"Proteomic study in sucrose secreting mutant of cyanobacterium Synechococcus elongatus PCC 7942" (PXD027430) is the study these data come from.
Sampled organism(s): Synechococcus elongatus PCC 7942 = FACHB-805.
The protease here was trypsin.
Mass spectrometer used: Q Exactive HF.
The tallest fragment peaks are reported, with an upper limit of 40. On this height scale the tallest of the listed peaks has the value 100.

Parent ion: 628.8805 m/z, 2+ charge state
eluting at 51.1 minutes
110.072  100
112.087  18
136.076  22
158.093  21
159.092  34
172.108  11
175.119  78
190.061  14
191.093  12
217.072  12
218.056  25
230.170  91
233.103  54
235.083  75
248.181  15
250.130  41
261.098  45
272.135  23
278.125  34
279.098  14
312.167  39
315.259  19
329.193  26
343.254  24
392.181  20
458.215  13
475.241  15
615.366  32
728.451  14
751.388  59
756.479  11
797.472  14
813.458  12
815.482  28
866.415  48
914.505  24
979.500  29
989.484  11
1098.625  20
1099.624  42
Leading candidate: (+229.16)-LTGNISLPGR
Estimated probability: 0.99
Lower-ranked matches: n/a
Precursor error: +1.1 ppm
Cleavages seen: 7 of 9
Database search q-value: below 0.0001
Neutral mass: 1255.746 Da
Annotation:
  112.087 immonium R-NH3
  158.093 y1-NH3
  175.119 y1
  230.170 tag ion
  312.167 y3-NH3
  315.259 a1
  329.193 y3
  343.254 b1
  615.366 b4
  728.451 b5
  797.472 b6-H2O
  813.458 y8
  815.482 b6
  914.505 y9